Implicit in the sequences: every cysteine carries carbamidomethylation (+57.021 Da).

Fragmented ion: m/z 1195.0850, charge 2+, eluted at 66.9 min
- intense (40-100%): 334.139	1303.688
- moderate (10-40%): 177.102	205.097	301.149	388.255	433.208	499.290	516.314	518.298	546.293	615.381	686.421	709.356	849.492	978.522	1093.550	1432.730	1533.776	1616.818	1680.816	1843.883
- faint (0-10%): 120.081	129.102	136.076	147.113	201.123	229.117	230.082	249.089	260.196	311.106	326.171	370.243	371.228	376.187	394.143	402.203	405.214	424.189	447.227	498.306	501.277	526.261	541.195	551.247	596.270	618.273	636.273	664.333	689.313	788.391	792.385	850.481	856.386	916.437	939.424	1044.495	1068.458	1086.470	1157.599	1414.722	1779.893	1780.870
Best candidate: GFEVLYM[Oxidation]TEPIDEYAVQQLK (confidence 0.99)
Mods: oxidation on M7
Precursor mass error: -0.2 ppm
Bonds covered: 16 of 19
Observed mass: 2388.155 Da
Labelled peaks: imm F = 120.081; y1-H2O = 129.102; imm Y = 136.076; y1 = 147.113; a2 = 177.102; internal EV-CO = 201.123; b2 = 205.097; internal EV = 229.117; internal M[Oxidation]T = 249.089; y2 = 260.196; internal YM[Oxidation] = 311.106; internal PID = 326.171; b3 = 334.139; y3-H2O = 370.243; y3-NH3 = 371.228; internal FEV = 376.187; y3 = 388.255; a4 = 405.214; internal LYM[Oxidation] = 424.189; b4 = 433.208; y4-H2O = 498.306; y4-NH3 = 499.290; y4 = 516.314; a5 = 518.298; internal YM[Oxidation]TE = 541.195; b5 = 546.293; y5 = 615.381; internal PIDEY = 618.273; y6 = 686.421; internal PIDEYA = 689.313; b6 = 709.356; b7 = 856.386; b8-H2O = 939.424; y8 = 978.522; b9 = 1086.470; y9 = 1093.550; y11 = 1303.688; y12-H2O = 1414.722; y12 = 1432.730; y13 = 1533.776; y14-CH4SO = 1616.818; y14 = 1680.816; y15 = 1843.883

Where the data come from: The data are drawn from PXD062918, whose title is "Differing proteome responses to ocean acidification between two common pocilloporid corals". Biological source: Stylophora pistillata. Tissue lysed in 5% SDS buffer with grinding and sonication, reduced (DTT), alkylated (IAA), ethanol-precipitated, digested with trypsin, C18 SPE desalted; label-free LC-MS/MS on Q Exactive HF (P. damicornis) and Orbitrap Fusion Lumos. The sample: material: whole body tissue; treatment: seawater pCO2 ~940 ppm; time: 62 days; medium: seawater at 28 C; method: Q Exactive HF, label-free. Protein digestion was performed with trypsin. MS2 fragmentation method: HCD.